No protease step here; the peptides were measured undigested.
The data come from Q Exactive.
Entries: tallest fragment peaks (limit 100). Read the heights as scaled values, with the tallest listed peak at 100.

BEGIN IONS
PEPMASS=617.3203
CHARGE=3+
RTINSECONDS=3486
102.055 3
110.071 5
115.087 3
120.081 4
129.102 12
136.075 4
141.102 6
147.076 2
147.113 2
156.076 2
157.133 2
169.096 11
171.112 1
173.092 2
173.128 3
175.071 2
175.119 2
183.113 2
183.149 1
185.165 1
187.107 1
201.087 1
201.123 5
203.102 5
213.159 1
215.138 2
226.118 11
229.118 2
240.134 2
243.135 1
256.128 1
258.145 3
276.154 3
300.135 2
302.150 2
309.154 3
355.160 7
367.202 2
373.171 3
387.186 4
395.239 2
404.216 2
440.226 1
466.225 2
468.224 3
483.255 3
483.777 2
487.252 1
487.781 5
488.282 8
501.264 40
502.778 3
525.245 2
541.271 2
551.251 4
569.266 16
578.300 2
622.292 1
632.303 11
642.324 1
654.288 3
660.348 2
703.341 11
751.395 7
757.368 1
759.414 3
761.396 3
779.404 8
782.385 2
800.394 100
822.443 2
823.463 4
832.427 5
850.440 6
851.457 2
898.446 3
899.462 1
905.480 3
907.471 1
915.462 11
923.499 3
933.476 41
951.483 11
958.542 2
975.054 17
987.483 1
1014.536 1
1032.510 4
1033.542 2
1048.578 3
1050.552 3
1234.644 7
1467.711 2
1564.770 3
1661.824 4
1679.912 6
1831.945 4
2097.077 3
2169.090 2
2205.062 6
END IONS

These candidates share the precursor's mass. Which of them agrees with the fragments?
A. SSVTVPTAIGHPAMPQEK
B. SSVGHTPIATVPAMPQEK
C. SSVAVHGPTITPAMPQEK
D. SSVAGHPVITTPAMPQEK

B fits best. Matched b and y fragment ions: 9 for A, 15 for B, 10 for C and 9 for D.

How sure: firm
Peak labels:
102.055 → immonium E
110.071 → immonium H
129.102 → y1-H2O
141.102 → int PA-CO
147.076 → a2
147.113 → y1
169.096 → int PA
173.092 → int AT
173.128 → int TV-CO
175.071 → b2
183.113 → int TV-H2O
187.107 → int SV
201.123 → int TV
226.118 → int PQ
256.128 → b3-H2O
258.145 → y2-H2O
276.154 → y2
300.135 → int PAM
355.160 → int PQE
387.186 → y3-NH3
404.216 → y3
440.226 → a5
468.224 → b5
483.255 → y4-H2O
501.264 → y4
525.245 → int PAMPQ
541.271 → a6
551.251 → b6-H2O
569.266 → b6
632.303 → y5
654.288 → int PAMPQE
703.341 → y6
751.395 → y14-H2O^2
761.396 → b8-H2O
779.404 → b8
782.385 → y7-H2O
800.394 → y7
822.443 → a9
832.427 → b9-H2O
850.440 → b9
899.462 → y8
933.476 → b10-H2O
951.483 → b10
1050.552 → b11